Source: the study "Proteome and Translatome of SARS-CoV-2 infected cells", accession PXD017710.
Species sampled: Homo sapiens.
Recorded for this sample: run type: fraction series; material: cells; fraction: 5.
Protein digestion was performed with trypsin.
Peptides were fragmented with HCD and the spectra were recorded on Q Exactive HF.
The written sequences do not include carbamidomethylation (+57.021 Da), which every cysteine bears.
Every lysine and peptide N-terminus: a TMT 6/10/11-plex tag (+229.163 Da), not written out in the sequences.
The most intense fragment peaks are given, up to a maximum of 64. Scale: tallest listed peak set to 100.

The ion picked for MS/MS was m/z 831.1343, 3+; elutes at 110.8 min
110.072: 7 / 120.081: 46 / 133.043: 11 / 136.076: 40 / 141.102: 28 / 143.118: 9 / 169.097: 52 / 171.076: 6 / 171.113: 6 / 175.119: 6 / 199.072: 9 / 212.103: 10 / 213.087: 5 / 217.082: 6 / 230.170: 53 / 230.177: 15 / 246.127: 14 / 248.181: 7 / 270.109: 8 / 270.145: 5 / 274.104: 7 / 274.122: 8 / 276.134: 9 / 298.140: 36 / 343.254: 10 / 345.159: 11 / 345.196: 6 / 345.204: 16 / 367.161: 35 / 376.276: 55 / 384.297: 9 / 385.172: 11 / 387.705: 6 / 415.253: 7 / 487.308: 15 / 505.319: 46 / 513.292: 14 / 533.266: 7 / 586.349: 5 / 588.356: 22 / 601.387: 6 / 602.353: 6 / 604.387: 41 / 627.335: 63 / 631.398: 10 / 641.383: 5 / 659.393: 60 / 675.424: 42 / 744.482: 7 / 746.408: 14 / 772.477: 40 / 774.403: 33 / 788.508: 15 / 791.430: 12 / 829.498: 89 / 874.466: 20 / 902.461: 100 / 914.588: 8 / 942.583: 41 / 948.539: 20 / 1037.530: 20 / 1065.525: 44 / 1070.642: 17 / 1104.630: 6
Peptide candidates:
1) LGSTAIGIQTSEGVCLAVEK, 99%
Elemental formula: C102[13C]8H189N25[15N]2O35S | Calculated mass: 2490.3769 Da | Observed mass: 2490.381 Da | Order taken from the database: G2-S3, T10-E12, G13-V14
Peaks accounted for:
110.072: 7 ? / 120.081: 46 ? / 133.043: 11 imm C(cam) / 136.076: 40 ? / 141.102: 28 ? / 143.118: 9 ? / 169.097: 52 ? / 171.076: 6 ? / 171.113: 6 ? / 175.119: 6 ? / 199.072: 9 ? / 212.103: 10 ? / 213.087: 5 ? / 217.082: 6 ? / 230.170: 53 cleaved tag / 230.177: 15 ? / 246.127: 14 ? / 248.181: 7 ? / 270.109: 8 ? / 270.145: 5 ? / 274.104: 7 SEG internal / 274.122: 8 ? / 276.134: 9 ? / 298.140: 36 ? / 343.254: 10 b1 / 345.159: 11 CLA internal / 345.196: 6 ? / 345.204: 16 ? / 367.161: 35 ? / 376.276: 55 y1 / 384.297: 9 ? / 385.172: 11 ? / 387.705: 6 ? / 415.253: 7 ? / 487.308: 15 b3 / 505.319: 46 y2 / 513.292: 14 ? / 533.266: 7 ? / 586.349: 5 ? / 588.356: 22 b4 / 601.387: 6 ? / 602.353: 6 ? / 604.387: 41 y3 / 627.335: 63 ? / 631.398: 10 a5 / 641.383: 5 b5-18 / 659.393: 60 b5 / 675.424: 42 y4 / 744.482: 7 a6 / 746.408: 14 ? / 772.477: 40 b6 / 774.403: 33 ? / 788.508: 15 y5 / 791.430: 12 ? / 829.498: 89 b7 / 874.466: 20 ? / 902.461: 100 ? / 914.588: 8 a8 / 942.583: 41 b8 / 948.539: 20 y6 / 1037.530: 20 ? / 1065.525: 44 ? / 1070.642: 17 b9 / 1104.630: 6 y8